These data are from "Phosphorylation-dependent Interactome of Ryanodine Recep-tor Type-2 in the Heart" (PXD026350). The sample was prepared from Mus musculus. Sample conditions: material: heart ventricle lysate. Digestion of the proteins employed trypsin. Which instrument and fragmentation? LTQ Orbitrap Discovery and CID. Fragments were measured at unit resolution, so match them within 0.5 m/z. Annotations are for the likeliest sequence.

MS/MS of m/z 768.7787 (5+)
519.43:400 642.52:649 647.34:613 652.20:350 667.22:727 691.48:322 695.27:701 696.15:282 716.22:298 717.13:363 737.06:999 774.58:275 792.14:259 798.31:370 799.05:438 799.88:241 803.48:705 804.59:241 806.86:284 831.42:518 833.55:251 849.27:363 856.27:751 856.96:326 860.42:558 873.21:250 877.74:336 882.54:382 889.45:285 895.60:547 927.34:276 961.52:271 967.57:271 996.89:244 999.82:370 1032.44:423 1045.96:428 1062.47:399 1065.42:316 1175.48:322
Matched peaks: 519.43 y5+, 647.34 y6+, 803.48 y8+, 860.42 y9+, 961.52 y10+, 1062.47 y11+, 1175.48 y12+, 652.20 b6+, 882.54 b16++, 967.57 b18++, 1045.96 b20++, 856.27 b24+++, 889.45 b25+++, 1065.42 b31+++, 833.55 b16-H3PO4++, 996.89 b20-H3PO4++, 804.59 y8+ M+1
Rank 1: KGS(ph)LADGPEENKEQAEVAGVKPNHVLTTGGVQADASR, probability 75%